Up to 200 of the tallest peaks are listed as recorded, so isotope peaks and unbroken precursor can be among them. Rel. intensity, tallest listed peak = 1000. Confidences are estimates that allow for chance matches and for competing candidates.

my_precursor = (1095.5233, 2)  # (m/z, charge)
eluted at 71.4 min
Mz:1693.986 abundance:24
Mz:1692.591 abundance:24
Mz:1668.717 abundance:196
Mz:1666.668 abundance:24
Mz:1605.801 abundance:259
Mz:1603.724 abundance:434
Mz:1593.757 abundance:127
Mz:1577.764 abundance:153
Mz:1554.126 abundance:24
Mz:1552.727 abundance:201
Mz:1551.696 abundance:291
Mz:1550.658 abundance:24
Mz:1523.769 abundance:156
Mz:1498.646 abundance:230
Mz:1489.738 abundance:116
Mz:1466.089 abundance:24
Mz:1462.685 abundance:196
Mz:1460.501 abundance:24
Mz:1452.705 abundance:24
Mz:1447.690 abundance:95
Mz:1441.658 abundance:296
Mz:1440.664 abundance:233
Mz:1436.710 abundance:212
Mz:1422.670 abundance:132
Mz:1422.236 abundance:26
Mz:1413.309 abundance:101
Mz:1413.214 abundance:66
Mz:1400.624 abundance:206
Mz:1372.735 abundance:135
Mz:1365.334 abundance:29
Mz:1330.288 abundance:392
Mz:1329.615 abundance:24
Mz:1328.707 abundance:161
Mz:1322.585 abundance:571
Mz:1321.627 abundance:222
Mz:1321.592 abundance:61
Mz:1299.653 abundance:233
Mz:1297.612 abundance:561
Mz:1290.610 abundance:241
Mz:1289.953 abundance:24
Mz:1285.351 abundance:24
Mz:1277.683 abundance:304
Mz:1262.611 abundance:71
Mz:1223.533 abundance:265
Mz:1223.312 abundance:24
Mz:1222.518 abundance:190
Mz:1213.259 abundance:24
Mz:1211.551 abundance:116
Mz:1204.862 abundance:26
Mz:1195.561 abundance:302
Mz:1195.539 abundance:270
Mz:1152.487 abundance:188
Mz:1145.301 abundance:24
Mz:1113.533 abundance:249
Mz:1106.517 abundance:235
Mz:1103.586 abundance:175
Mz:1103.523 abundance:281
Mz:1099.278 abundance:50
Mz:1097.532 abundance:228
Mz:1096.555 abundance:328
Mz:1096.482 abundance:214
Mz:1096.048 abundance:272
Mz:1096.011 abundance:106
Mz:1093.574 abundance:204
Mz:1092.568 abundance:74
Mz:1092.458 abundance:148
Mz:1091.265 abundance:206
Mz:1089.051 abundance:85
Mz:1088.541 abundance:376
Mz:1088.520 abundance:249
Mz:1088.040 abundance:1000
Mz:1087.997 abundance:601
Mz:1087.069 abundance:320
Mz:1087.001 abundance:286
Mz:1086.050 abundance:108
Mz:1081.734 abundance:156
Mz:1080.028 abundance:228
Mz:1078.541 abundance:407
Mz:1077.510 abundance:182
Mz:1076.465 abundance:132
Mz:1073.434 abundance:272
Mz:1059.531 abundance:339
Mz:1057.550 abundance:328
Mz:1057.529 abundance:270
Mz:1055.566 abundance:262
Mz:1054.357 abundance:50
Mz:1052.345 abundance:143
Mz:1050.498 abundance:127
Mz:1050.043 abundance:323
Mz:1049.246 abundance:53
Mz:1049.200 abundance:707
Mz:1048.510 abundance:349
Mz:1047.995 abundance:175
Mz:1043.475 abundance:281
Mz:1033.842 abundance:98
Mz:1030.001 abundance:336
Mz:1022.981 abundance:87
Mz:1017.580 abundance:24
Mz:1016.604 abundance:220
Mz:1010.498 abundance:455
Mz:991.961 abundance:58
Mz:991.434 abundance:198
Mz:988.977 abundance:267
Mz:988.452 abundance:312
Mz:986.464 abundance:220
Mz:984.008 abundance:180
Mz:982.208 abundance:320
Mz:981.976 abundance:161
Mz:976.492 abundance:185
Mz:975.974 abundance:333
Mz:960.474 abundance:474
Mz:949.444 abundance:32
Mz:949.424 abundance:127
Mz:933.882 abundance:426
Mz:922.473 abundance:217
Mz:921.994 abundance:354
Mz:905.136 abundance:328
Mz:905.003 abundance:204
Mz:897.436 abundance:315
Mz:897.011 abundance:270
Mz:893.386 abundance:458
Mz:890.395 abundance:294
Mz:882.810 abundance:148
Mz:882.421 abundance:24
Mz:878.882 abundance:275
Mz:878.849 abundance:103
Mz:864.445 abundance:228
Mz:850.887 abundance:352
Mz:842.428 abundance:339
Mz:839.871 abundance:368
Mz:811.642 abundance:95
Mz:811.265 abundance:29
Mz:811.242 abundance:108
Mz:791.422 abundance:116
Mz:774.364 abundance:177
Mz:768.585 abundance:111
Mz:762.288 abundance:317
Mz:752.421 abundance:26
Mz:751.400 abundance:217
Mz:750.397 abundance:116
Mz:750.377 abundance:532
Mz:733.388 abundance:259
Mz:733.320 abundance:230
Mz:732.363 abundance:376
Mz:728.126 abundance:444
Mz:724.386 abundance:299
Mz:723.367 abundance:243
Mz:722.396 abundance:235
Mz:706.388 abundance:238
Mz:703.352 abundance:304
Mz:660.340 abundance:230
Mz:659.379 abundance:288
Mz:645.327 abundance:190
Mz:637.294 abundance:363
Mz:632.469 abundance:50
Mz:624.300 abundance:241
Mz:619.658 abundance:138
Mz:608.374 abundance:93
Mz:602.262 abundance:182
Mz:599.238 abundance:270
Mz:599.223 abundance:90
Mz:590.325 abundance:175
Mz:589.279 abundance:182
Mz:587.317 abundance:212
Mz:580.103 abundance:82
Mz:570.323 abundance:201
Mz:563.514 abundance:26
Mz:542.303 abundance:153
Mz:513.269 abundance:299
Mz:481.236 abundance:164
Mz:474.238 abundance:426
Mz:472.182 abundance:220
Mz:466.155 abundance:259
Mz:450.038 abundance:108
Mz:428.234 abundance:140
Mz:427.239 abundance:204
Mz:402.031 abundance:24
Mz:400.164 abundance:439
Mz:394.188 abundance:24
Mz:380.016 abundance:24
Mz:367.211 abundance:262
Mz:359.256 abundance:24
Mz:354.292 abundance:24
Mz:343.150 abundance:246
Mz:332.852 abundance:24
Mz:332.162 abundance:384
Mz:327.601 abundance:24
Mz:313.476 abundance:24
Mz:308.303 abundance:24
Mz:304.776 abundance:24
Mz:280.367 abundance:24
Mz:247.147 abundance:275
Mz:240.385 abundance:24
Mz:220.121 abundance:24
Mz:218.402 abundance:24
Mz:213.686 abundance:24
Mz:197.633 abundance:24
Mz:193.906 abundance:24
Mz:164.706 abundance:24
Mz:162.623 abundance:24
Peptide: LC[Carbamidomethyl]SIIYPEENEVTEFFVT
Assignment confidence: 75%
Marked peaks: 343.150: b(3)-H2O, 474.238: b(4), 513.269: y(4), 587.317: b(5), 624.300: y(5)-H2O, 732.363: b(6)-H2O, 750.377: b(6), 842.428: y(7), 976.492: b(8), 1087.001: prec-NH3^2, 1440.664: y(12), 1441.658: y(12) M+1, 1447.690: b(12), 1603.724: y(13)

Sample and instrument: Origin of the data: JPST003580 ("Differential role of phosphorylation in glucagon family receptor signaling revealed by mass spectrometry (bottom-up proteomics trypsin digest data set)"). The sample originates from Homo sapiens. The study asks which C-terminal tail residues of glucagon-family class B1 GPCRs (GCGR, GIPR, GLP-1R) become phosphorylated after agonist stimulation. In this bottom-up dataset, HEK293-derived cells transiently expressing FLAG-tagged GCGR or GIPR were stimulated for 10 min with 1 µM native peptide agonist or DMSO vehicle. In a further GCGR experiment, cells were treated with a biotinylated agonist or antagonist and the receptor was enriched on streptavidin. Receptors were immunoprecipitated or enriched and digested with trypsin for phosphopeptide quantification. Recorded for this sample: strain: FreeStyle 293-F; material: cells; treatment: glucagon (1-29); dose: 1 µM; time: 10 min. Proteolysis was carried out with trypsin.